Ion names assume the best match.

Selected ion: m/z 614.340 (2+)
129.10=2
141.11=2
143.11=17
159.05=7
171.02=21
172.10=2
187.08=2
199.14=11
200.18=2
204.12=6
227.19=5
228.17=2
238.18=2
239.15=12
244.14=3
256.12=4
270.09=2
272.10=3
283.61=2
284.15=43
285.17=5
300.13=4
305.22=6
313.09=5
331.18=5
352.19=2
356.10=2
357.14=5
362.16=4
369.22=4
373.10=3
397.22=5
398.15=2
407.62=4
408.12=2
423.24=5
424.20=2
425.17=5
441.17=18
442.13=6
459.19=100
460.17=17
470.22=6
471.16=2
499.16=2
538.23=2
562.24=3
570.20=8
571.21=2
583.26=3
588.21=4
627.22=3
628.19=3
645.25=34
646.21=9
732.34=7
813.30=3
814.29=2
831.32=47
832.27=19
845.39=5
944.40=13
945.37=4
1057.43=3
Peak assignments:
204.12	y2 +GK
305.22	y3 +T
362.16	y4 +G
459.19	y5 +P
588.21	y6 +E
645.25	y7 +G
831.32	y8 +W
944.40	y9 +L
1057.43	y10 +L
171.02	b2 +GI
284.15	b3 +L
397.22	b4 +L
583.26	b5 +W
129.10	y1-18
187.08	y2-17
441.17	y5-18
570.20	y6-18
627.22	y7-18
813.30	y8-18
143.11	a2
256.12	a3
369.22	a4
159.05	W immonium
460.17	y5 13C
646.21	y7 13C
832.27	y8 13C
945.37	y9 13C
Possible sequences: {"GILLWGEPGTGK": "99%"}
Chemical formula: C57H90N14O16
Bond coverage: 9 of 11

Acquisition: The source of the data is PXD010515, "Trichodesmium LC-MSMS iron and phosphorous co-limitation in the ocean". Biological source: Trichodesmium erythraeum IMS101. The sample: strain: IMS101. Digestion of the proteins employed trypsin. Spectra from Orbitrap Fusion. Fragment masses are of low resolution, good to about 0.5 m/z.